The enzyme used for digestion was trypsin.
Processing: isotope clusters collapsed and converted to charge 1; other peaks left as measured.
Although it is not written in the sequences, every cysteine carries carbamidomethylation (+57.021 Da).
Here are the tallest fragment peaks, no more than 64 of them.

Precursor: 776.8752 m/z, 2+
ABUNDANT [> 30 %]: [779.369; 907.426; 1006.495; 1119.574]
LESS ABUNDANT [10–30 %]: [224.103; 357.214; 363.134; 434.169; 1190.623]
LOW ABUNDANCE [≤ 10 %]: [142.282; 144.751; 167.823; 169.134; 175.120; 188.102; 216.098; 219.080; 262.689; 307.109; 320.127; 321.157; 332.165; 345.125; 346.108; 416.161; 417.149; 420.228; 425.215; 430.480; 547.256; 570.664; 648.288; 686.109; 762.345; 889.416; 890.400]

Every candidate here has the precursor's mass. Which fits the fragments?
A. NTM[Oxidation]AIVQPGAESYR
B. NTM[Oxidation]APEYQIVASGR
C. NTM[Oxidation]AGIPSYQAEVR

A, namely NTM[Oxidation]AIVQPGAESYR. The counts of b and y ions that match are 11 for A, 6 for B and 6 for C.

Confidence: high
Assigned peaks: 1006.495 -> y9, 779.369 -> y7, 907.426 -> y8, 1119.574 -> y10, 1190.623 -> y11, 434.169 -> b4, 363.134 -> b3, 332.165 -> internal M[Oxidation]AI, 890.400 -> y8-NH3, 889.416 -> y8-H2O, 321.157 -> y2-NH3, 416.161 -> b4-H2O, 547.256 -> b5, 346.108 -> b3-NH3, 425.215 -> y3, 345.125 -> b3-H2O, 219.080 -> internal M[Oxidation]A, 216.098 -> b2, 320.127 -> internal TM[Oxidation]A, 762.345 -> y7-NH3, 417.149 -> b4-NH3, 188.102 -> a2, 175.120 -> y1